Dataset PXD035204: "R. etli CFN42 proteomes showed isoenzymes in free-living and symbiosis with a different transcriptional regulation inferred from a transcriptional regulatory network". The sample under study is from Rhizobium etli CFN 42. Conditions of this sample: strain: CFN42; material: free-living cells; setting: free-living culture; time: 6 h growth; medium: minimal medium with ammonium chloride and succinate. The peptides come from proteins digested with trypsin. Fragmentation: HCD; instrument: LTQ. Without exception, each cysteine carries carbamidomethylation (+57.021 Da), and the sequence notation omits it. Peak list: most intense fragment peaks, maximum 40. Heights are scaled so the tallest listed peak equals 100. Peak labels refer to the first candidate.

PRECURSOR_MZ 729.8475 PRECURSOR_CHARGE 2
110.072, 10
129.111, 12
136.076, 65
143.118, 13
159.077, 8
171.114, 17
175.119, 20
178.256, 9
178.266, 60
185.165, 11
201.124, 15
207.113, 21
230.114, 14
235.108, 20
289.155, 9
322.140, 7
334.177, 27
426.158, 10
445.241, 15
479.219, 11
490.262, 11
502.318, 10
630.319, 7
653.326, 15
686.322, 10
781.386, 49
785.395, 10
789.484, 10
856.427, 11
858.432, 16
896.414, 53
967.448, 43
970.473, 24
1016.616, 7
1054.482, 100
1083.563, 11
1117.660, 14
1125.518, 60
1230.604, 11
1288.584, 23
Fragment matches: 136.08 is imm(Y), 143.12 is a2, 171.11 is b2, 175.12 is y1, 207.11 is AY-28 internal, 235.11 is AY internal, 322.14 is YAS internal, 334.18 is b3, 490.26 is y4, 653.33 is y5, 781.39 is y7, 896.41 is y8, 967.45 is y9, 1054.48 is y10, 1125.52 is y11, 1288.58 is y12
Assignment: VAYASADGAYSVER
Est. probability: 99%
Close rivals: none
Modifications: none; Theoretical neutral mass: 1457.6787 Da; Intensity explained: 63%; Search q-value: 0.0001; Protein match: Quinone oxidoreductase protein (qor, Q2K8H2); Precursor neutral mass: 1457.680 Da
Probably mixed in: SAAFLNAVSGTHER, 2+, precursor 730.37. Ions: 159.08 is b2, 230.11 is b3, 686.32 is y6, 785.40 is y7, 856.43 is y8, 970.47 is y9, 1083.56 is y10